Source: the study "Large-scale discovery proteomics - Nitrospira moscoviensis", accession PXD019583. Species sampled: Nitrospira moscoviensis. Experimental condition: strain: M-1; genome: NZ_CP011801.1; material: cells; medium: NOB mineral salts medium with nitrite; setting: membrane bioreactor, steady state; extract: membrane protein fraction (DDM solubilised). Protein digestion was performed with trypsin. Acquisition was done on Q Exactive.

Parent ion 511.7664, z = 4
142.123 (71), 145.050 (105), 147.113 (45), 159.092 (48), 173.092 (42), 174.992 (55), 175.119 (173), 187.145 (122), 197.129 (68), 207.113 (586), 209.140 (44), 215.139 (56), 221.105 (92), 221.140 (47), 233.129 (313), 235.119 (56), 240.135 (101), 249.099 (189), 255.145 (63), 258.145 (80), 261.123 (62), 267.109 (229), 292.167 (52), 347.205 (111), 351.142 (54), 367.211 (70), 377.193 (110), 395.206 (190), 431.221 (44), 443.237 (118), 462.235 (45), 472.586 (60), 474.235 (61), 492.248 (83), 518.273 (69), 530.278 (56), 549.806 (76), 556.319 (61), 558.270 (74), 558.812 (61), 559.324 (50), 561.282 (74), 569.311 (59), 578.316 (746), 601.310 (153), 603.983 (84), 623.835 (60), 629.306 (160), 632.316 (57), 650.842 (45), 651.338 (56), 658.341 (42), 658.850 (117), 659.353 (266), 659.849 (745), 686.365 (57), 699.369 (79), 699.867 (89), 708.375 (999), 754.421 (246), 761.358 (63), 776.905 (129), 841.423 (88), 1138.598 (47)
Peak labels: 175.12 is y1, 443.24 is y5, 556.32 is y6, 754.42 is y8, 549.81 is y11++, 578.32 is y12++, 659.85 is y13++, 708.38 is y14++, 472.59 is y14+++, 776.91 is y15++, 518.27 is y15+++, 841.42 is y16++, 561.28 is y16+++, 603.98 is y17+++, 658.34 is y18+++, 492.25 is b4, 629.31 is b5, 255.15 is y2-NH3, 1138.60 is y12-NH3, 569.31 is y12-H2O++, 650.84 is y13-H2O++, 651.34 is y13-NH3++, 699.37 is y14-H2O++, 699.87 is y14-NH3++, 474.24 is b4-H2O, 207.11 is a2, 601.31 is a5, 187.15 is int TI-CO, 197.13 is int TI-H2O, 215.14 is int TI, 233.13 is int PY-CO, 235.12 is int HP, 240.14 is int KE-H2O, 249.10 is int EH-H2O, 258.15 is int KE, 261.12 is int PY, 267.11 is int EH, 292.17 is int YK, 377.19 is int KEH-H2O, 395.21 is int KEH, 558.27 is int YKEH
Candidates, best first:
1. AYKEHPYGTSRPTIGGGPR (confidence 99%)
Modifications: none
Elemental formula: C90H138N28O27
Calculated mass: 2043.0286 Da
Error: +3.8 ppm
Source protein: Uncharacterized protein (NITMOv2_1456, A0A0K2GAA6)
Taxon: Nitrospira moscoviensis
Precursor neutral mass: 2043.036 Da
Residues the ladder does not order: T9-R11, P12-T13, G15-P18